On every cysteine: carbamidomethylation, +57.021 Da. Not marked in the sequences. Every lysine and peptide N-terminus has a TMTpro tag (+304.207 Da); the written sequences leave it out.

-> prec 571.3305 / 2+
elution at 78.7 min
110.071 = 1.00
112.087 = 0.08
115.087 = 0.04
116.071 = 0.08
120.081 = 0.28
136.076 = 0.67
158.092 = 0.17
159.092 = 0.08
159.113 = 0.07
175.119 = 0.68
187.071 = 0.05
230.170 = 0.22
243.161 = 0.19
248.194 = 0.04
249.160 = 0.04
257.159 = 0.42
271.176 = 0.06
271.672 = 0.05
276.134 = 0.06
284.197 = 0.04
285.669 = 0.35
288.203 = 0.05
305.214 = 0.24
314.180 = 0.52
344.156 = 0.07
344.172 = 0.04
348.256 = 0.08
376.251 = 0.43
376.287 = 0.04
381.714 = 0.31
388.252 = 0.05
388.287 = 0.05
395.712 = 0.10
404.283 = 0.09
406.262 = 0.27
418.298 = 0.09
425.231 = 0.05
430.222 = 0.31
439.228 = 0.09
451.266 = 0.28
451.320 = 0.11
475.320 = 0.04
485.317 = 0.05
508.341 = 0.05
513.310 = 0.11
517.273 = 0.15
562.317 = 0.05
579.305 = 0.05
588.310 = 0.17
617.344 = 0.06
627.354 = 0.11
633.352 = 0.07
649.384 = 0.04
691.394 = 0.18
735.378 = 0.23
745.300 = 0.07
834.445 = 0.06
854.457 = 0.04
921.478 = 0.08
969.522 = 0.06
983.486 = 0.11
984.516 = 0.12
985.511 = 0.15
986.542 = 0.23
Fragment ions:
- y1, 175.119
- y2, 288.203
- y3, 451.266
- b1, 418.298
- b2, 475.320
- b4, 691.394
- b5, 854.457
- y1-NH3, 158.092
- y2-NH3, 271.176
- R-NH3 immonium, 112.087
- Y immonium, 136.076
- cleaved tag, 305.214
What it could be:
1. LGTDYIR: high
PTMs: only the fixed ones
Calculated monoisotopic mass: 1140.6464 Da
Error: +0.1 ppm
Matched intensity: 25%
Taxon: Homo sapiens
Precursor neutral mass: 1140.646 Da
Residues whose order the peaks leave open: T3-D4

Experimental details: Organism(s): Homo sapiens. Cleavage enzyme: trypsin. Precursors were fragmented using HCD; instrument: Orbitrap Exploris 480.